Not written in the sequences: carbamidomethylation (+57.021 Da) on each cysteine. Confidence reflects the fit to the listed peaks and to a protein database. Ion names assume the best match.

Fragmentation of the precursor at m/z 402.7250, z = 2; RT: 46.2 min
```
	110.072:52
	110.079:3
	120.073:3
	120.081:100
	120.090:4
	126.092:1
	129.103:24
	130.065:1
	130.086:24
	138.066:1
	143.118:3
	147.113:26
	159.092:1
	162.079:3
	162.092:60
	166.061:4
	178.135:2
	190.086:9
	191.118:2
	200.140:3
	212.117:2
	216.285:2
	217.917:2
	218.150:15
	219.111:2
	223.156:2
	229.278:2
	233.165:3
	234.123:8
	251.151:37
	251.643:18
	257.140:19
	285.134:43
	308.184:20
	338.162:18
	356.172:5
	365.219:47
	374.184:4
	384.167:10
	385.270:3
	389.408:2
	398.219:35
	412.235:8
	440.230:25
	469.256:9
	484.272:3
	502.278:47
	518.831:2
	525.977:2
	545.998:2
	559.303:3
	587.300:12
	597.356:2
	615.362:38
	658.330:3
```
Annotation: 147.113: y1, 218.150: y2, 365.219: y3, 502.278: y4, 251.643: y4^2+, 615.362: y5, 308.184: y5^2+, 190.086: b1, 440.230: b3, 587.300: b4, 658.330: b5, 129.103: y1-H2O, 130.086: y1-NH3, 200.140: y2-H2O, 162.092: a1, 412.235: a3, 559.303: a4, 191.118: internal FA-CO, 219.111: internal FA, 223.156: internal LH-CO, 251.151: internal LH, 257.140: internal HF-CO, 285.134: internal HF, 356.172: internal HFA, 398.219: internal LHF, 469.256: internal LHFA, 110.072: immonium H, 120.081: immonium F
Candidate peptides: {"[+42.0106]-FLHFAK": "98%"}
Theoretical neutral mass: 803.4330 Da
Error: +3.0 ppm
Bonds covered: 5 of 5
From protein: Deoxyribonuclease-2-beta (DNASE2B, Q8WZ79)
Location: 237-242
Organism: Homo sapiens
Precursor neutral mass: 803.435 Da
Order taken from the database: none

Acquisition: Biological source: Homo sapiens. The enzyme used for digestion was trypsin. Which fragmentation method? HCD.